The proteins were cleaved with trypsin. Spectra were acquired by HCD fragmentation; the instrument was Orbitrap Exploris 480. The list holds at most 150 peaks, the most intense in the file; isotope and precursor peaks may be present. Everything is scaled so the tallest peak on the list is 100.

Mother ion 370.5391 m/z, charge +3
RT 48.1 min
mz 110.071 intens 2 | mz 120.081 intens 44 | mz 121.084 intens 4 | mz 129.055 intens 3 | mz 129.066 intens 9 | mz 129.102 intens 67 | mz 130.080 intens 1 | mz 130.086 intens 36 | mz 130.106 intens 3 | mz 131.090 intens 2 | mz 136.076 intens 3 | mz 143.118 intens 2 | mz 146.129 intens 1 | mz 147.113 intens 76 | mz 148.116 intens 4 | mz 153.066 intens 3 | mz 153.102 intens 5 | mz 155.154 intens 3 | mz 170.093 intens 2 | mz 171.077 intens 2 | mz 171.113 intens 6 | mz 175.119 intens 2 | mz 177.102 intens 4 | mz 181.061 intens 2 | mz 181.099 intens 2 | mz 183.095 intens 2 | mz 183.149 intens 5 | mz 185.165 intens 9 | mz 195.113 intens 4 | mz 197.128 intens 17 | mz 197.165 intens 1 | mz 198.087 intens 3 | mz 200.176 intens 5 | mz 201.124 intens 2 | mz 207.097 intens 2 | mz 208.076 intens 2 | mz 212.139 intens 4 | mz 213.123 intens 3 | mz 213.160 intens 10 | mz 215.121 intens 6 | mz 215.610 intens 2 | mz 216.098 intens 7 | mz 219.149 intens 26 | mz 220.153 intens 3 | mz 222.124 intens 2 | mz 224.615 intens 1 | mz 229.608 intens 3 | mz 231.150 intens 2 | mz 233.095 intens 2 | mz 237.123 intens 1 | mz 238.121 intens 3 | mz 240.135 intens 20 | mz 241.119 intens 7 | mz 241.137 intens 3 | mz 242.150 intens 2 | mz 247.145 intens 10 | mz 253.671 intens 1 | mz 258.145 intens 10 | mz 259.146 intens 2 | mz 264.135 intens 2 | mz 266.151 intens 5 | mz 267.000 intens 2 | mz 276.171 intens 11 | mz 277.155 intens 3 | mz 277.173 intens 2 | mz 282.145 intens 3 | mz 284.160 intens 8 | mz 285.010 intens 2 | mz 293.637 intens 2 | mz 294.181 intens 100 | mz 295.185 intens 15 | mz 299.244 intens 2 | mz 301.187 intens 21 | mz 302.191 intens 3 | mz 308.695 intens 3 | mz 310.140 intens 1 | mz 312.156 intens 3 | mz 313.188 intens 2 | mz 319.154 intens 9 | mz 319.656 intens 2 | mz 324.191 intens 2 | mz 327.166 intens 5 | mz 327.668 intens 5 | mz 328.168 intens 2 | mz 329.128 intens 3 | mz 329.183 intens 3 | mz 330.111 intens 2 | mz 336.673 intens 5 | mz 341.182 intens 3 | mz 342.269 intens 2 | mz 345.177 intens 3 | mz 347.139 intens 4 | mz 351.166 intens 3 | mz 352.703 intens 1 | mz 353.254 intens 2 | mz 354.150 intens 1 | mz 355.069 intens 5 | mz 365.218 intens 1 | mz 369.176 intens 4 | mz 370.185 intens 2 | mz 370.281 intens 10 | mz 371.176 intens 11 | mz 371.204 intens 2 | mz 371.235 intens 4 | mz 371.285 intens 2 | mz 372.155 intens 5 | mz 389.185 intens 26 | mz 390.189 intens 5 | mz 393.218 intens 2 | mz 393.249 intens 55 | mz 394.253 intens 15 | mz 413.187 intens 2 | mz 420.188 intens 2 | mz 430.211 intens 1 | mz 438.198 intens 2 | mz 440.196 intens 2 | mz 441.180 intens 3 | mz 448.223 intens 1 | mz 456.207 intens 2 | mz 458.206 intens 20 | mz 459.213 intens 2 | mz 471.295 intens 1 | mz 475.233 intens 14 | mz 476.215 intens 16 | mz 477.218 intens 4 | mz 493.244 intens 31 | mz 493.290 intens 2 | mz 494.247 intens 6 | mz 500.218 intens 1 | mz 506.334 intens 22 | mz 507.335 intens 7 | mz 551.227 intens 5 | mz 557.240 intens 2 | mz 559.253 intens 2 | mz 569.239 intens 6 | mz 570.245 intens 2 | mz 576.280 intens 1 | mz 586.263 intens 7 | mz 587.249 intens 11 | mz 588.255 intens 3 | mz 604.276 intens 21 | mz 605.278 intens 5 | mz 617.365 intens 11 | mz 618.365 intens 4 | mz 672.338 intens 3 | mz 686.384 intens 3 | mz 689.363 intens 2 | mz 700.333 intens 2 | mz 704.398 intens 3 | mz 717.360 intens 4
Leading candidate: KEMSQIVFK (high)
Modifications: none; Molecular formula: C50H84N12O14S; Matched intensity: 70%; Bonds covered: 7 of 8; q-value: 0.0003; Neutral mass: 1108.595 Da
Assigned peaks:
- imm(F), 120.081
- imm(F) iso1, 121.084
- y(1)-H2O, 129.102
- y(1)-NH3, 130.086
- y(1)-H2O iso1, 130.106
- y(1)-NH3 iso1, 131.090
- y(1), 147.113
- y(1) iso1, 148.116
- int(IV-CO), 185.165
- y(3) 2+, 197.128
- int(SQ-H2O), 198.087
- int(IV), 213.160
- int(SQ), 216.098
- int(VF-CO), 219.149
- int(VF-CO) iso1, 220.153
- b(4)-H2O 2+, 229.608
- b(2)-H2O, 240.135
- b(2)-NH3, 241.119
- b(2)-H2O iso1, 241.137
- int(QI), 242.150
- int(VF), 247.145
- y(4) 2+, 253.671
- b(2), 258.145
- b(2) iso1, 259.146
- y(2)-H2O, 276.171
- y(2)-NH3, 277.155
- y(2)-H2O iso1, 277.173
- b(5)-H2O 2+, 293.637
- y(2), 294.181
- y(2) iso1, 295.185
- int(MSQ-H2O), 329.128
- int(SQI), 329.183
- int(MSQ), 347.139
- y(6)-NH3 2+, 352.703
- b(3)-NH3, 372.155
- b(3), 389.185
- b(3) iso1, 390.189
- y(3), 393.249
- y(3) iso1, 394.253
- a(4), 448.223
- b(4)-H2O, 458.206
- b(4)-H2O iso1, 459.213
- b(4), 476.215
- b(4) iso1, 477.218
- y(4), 506.334
- y(4) iso1, 507.335
- a(5), 576.280
- b(5)-H2O, 586.263
- b(5)-NH3, 587.249
- b(5)-NH3 iso1, 588.255
- b(5), 604.276
- b(5) iso1, 605.278
- y(5)-NH3, 617.365
- y(5)-NH3 iso1, 618.365
- a(6), 689.363
- b(6)-NH3, 700.333
- y(6)-NH3, 704.398
- b(6), 717.360